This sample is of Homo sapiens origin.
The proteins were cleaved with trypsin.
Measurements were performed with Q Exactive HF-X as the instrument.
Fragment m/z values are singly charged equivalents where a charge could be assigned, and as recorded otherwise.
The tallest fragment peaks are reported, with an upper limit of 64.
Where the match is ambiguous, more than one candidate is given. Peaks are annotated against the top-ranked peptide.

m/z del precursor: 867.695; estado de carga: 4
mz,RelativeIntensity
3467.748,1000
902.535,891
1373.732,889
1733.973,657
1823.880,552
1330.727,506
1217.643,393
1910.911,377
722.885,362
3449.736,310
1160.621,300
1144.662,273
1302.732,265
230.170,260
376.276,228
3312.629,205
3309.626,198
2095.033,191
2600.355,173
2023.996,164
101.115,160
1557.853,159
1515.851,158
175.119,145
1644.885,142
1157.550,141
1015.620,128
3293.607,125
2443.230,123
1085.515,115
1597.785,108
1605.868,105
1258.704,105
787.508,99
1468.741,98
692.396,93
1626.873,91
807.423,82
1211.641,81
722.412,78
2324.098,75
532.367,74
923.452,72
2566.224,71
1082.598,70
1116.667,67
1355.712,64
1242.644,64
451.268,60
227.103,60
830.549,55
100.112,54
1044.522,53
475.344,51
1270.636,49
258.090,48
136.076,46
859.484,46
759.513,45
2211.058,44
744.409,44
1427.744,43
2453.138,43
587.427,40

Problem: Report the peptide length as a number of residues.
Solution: 23 residues in total.

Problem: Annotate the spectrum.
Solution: 175.119 (y1 +R); 451.268 (y3 +YL); 1082.598 (y6 +C(cam)K(tmt)N); 1211.641 (y7 +E); 1468.741 (y9 +QE); 1597.785 (y10 +E); 1823.880 (y12 +PE); 1910.911 (y13 +S); 2023.996 (y14 +L); 2095.033 (y15 +A); 2324.098 (y17 +ND); 2453.138 (y18 +E); 2566.224 (y19 +I); 587.427 (b1 +(tmt)-K(tmt)); 787.508 (b3 +AE); 902.535 (b4 +D); 1015.620 (b5 +I); 1144.662 (b6 +E); 1258.704 (b7 +N); 1373.732 (b8 +D); 722.885 (b9^2+ +A); 1557.853 (b10 +L); 1644.885 (b11 +S); 1355.712 (b8-H2O); 1427.744 (b9-NH3); 1626.873 (b11-H2O); 759.513 (a3); 1116.667 (a6); 3467.748 (parent); 227.103 (PE internal); 136.076 (imm. Y); 230.170 (tag ion)

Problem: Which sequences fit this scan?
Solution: (tmt)-K(tmt)AEDIENDALSPEEQEEC(cam)K(tmt)NYLR, very strong